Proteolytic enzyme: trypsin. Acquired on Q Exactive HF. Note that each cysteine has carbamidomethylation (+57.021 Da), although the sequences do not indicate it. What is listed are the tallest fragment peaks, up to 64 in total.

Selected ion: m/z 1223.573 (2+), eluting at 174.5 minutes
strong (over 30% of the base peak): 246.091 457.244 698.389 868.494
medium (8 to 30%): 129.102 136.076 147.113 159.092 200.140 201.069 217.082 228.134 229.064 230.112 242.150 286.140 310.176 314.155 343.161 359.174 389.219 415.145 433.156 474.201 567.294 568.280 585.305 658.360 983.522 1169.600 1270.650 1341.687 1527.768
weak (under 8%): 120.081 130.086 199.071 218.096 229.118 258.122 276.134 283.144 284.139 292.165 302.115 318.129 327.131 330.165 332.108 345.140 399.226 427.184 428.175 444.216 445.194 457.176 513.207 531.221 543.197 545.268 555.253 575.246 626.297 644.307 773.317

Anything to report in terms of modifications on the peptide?
Modifications to report: none.

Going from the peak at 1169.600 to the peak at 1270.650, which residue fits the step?
The spacing comes out at 101.050. That corresponds to threonine (T), residue mass 101.048.

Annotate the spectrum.
y_1 +K (147.11), y_2 +Y (310.18), y_3 +F (457.24), y_4 +Q (585.31), y_5 +L (698.39), y_7 +GI (868.49), y_8 +D (983.52), y_9 +W (1169.60), y_10 +T (1270.65), y_11 +A (1341.69), y_12 +W (1527.77), b_2 +MN (246.09), b_3 +I (359.17), b_4 +D (474.20), b_5 +T (575.25), y_1-H2O (129.10), y_1-NH3 (130.09), y_2-H2O (292.17), y_4-H2O (567.29), y_4-NH3 (568.28), b_2-NH3 (229.06), b_4-NH3 (457.18), b_7-H2O (773.32), a_2 (218.10), int. DT-H2O (199.07), int. NI-CO (200.14), int. DT (217.08), int. NI (228.13), int. ID (229.12), int. TQ (230.11), int. LQ (242.15), int. WA (258.12), int. QF (276.13), int. DGI (286.14), int. WD (302.12), int. TDT (318.13), int. DTQ-H2O (327.13), int. IDT (330.17), int. DTD (332.11), int. NID (343.16), int. DTQ (345.14), int. LQF (389.22), int. DGIL (399.23), int. DTDT (433.16), int. IDTD (445.19), int. DTQW (531.22), F immonium (120.08), Y immonium (136.08), W immonium (159.09)

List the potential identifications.
MNIDTDTQWATWDGILQFYK
Probability: 99%

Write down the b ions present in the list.
b2, b3, b4 and b5.